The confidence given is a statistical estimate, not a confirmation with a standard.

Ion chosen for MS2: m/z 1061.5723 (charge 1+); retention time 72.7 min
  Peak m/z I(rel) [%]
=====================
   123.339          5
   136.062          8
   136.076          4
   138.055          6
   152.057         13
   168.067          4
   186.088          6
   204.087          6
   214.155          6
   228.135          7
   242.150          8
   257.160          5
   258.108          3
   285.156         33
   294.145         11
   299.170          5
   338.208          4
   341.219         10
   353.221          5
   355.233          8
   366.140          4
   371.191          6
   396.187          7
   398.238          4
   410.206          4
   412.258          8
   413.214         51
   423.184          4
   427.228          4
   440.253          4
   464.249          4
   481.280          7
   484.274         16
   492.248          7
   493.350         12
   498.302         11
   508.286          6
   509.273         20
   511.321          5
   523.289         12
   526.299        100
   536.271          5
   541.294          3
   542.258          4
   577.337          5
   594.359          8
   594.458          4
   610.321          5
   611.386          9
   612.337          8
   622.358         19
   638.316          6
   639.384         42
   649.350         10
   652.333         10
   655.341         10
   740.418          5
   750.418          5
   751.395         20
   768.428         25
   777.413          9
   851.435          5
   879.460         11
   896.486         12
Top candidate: NAVQILEQF, probability 0.99
Modifications: none
Precursor mass error: +9.2 ppm
Share of listed intensity explained: 72%
Cleavages seen: 7 of 8
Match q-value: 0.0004
Residues whose order the peaks leave open: N1-A2
Fragment ions: y(2)+ = 294.15, y(3)+ = 423.18, y(4)+ = 536.27, y(5)+ = 649.35, y(6)+ = 777.41, b(2)+ = 186.09, b(3)+ = 285.16, b(4)+ = 413.21, b(5)+ = 526.30, b(6)+ = 639.38, b(7)+ = 768.43, b(8)+ = 896.49, b(4)-NH3+ = 396.19, b(5)-H2O+ = 508.29, b(5)-NH3+ = 509.27, b(6)-NH3+ = 622.36, b(7)-H2O+ = 750.42, b(7)-NH3+ = 751.40, b(8)-NH3+ = 879.46, a(3)+ = 257.16, a(5)+ = 498.30, a(6)+ = 611.39, QI-CO internal = 214.16, VQ internal = 228.14, QI internal = 242.15, EQ internal = 258.11, AVQ internal = 299.17, VQI internal = 341.22, QIL internal = 355.23, LEQ internal = 371.19, AVQI internal = 412.26, QILE internal = 484.27

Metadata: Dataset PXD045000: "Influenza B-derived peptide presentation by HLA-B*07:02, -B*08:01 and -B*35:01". The biological material was derived from Homo sapiens. Conditions of this sample: strain: C1R.B*35:01; material: B-lymphoblastoid cells; genotype: transfected with HLA-B*35:01; treatment: uninfected; extract: HLA class I peptides immunopurified with W6/32 antibody; fraction: pool 6. These peptides were analyzed without prior protease digestion. The mass spectrometer used for acquisition was Q Exactive.